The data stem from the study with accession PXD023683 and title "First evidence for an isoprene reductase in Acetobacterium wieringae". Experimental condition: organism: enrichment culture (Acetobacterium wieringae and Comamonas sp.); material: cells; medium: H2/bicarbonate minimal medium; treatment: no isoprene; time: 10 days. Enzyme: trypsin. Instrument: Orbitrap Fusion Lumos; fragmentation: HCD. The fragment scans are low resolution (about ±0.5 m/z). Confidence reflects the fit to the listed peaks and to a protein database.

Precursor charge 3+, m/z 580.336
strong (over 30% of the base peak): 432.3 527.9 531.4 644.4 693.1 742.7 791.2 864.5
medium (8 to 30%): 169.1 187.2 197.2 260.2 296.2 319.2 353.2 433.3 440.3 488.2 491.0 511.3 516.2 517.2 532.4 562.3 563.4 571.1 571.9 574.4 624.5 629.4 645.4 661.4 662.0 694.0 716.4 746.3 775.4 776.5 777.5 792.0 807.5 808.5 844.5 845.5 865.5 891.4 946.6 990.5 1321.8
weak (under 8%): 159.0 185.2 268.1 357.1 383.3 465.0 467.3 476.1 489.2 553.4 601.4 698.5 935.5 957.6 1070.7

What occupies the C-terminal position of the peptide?
It is lysine (K).

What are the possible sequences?
GTPVNEALIKDILDIK (very strong, 99%)

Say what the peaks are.
260.2 -> y2, 488.2 -> y4, 601.4 -> y5, 716.4 -> y6, 844.5 -> y7, 957.6 -> y8, 1070.7 -> y9, 693.1 -> y12(2+), 742.7 -> y13(2+), 791.2 -> y14(2+), 527.9 -> y14(3+), 159.0 -> b2, 357.1 -> y3-H2O, 698.5 -> y6-H2O, 574.4 -> precursor-H2O(3+), 489.2 -> y4 M+1, 845.5 -> y7 M+1

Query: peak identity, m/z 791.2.
The signal at m/z 791.2 corresponds to y14(2+), namely the last 14 residues (PVNEALIKDILDIK), charge 2+.